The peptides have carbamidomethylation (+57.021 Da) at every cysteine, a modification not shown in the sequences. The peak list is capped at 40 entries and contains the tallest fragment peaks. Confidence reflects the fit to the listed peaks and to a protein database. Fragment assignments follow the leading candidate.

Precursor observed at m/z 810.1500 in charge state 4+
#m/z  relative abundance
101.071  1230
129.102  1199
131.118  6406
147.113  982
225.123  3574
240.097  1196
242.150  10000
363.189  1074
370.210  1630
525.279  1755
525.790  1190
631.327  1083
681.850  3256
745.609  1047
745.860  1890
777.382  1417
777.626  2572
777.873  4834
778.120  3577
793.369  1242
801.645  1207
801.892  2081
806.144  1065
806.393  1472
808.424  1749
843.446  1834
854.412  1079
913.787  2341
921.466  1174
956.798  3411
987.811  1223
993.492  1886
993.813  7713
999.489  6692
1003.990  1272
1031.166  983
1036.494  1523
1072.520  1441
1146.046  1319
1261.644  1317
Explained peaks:
  101.071 imm(Q)
  129.102 y1-H2O
  147.113 y1
  225.123 b2-NH3
  242.150 b2
  363.189 y3
  370.210 b3
  525.279 y9²⁺
  631.327 y11²⁺
  681.850 y12²⁺
  793.369 y7
  854.412 y15²⁺
  913.787 y24³⁺
  921.466 y8
  956.798 y25³⁺
  999.489 y26³⁺
  1003.990 y18²⁺
  1031.166 b27³⁺
  1072.520 y19²⁺
  1146.046 y20²⁺
  1261.644 y11
Peptide candidates: {"LQQESTFLFHGNKTEDTPDKKMEVASEK": 0.99}
PTMs: none | Theoretical neutral mass: 3236.5660 Da | Mass error: +1.5 ppm | Explained intensity: 51% | Source protein: Nuclear pore complex protein Nup50 (NUP50, Q9UKX7) | Position in protein: 230-257 | Organism: Homo sapiens | Neutral mass: 3236.571 Da | Order not fixed by the main ion series: L1-Q2, S5-L8, G11-K13, T14-D16, P18-D19, M22-A25, S26-E27

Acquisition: Sample organism: Homo sapiens. The study asks which proteins lenalidomide targets for ubiquitination and degradation in myeloid cells relevant to del(5q) myelodysplastic syndrome. Triplex SILAC-labelled cells treated with DMSO or lenalidomide at several doses were mixed and analysed both after diGly (K-ε-GG) ubiquitin remnant enrichment and at the whole proteome level, each with two label-swapped replicates and basic reversed-phase fractionation. Experimental condition: extract: whole proteome; method: triplex SILAC (light/medium/heavy), basic reversed-phase fractionation, Q Exactive; silac mix: light DMSO, medium lenalidomide 1 uM, heavy lenalidomide 10 uM; fraction: 04. Enzymatic digestion was performed using trypsin. Fragmentation was done with HCD.